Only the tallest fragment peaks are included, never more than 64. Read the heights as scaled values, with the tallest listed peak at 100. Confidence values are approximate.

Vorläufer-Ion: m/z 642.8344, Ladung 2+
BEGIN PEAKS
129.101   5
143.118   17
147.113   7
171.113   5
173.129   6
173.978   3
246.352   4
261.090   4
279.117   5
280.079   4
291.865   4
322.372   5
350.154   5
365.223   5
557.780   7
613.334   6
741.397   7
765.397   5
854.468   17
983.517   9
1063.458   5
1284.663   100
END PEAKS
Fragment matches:
y1 147.113
y5 613.334
y6 741.397
y7 854.468
y8 983.517
y9^2 557.780
b2 171.113
y1-H2O 129.101
a2 143.118
precursor 1284.663
Candidate sequences:
1. GLMEIQHVTEK: 99%
Modifications: none
Share of listed intensity explained: 77%
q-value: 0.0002
Measured neutral mass: 1283.654 Da
Residues whose order the peaks leave open: G1-L2, H7-E10

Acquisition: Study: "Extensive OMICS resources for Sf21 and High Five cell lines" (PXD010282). Species listed for the study: Spodoptera frugiperda and Trichoplusia ni. Conditions of this sample: strain: High Five; material: cells; extract: tryptic peptides, high pH reversed-phase prefractionated; method: MaxQuant Andromeda peak list, HCD FTMS. Digest: trypsin. Where isotope peaks gave a fragment's charge, it was converted to its singly charged m/z.